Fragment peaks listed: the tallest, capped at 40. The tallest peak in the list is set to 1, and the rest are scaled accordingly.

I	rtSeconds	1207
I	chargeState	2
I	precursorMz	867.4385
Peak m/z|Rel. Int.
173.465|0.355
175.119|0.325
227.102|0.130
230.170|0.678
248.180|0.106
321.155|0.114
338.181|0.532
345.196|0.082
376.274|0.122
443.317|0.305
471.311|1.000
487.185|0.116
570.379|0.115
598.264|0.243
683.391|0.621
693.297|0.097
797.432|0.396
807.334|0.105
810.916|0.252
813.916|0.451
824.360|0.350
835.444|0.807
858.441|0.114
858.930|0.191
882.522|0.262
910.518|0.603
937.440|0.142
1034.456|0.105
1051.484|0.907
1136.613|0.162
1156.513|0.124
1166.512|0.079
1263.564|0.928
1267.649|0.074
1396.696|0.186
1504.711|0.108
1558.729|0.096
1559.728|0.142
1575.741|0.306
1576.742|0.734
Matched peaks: y1 175.12; y2 338.18; y4 598.26; y6 824.36; y7 937.44; y8 1051.48; y9 1166.51; y10 1263.56; y11²⁺ 810.92; b2 471.31; b4 683.39; b5 797.43; b6 910.52; b8 1136.61; b9 1267.65; b10 1396.70; y2-NH3 321.16; y6-NH3 807.33; y8-NH3 1034.46; a2 443.32; a6 882.52; precursor-NH3²⁺ 858.93; internal PE 227.10; internal PEME 487.19; whole tag 230.17
Possible peptides:
* (ac)-AK(tmt)PDNLPEMEYR, 0.99
Chemical formula: C73[13C]4H121N18[15N]O24S; Theoretical neutral mass: 1732.8657 Da; Explained intensity: 70%; Bond coverage: 10 of 11; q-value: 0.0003; Protein match: Putative voltage-gated protein (CTHT_0063760, G0SEH4); Residues: 2-13; Organism: Chaetomium thermophilum; Measured neutral mass: 1732.862 Da

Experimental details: Sample organism: Thermochaetoides thermophila. Recorded for this sample: strain: CGMCC 3.17990; material: mycelium; medium: CCM medium; time: 3 days growth; temperature: 30, 50 and 55 °C mixed in one TMT set; fraction: 7. The proteins underwent trypsin digestion. For these measurements the instrument was Q Exactive Plus and fragmentation was done by HCD.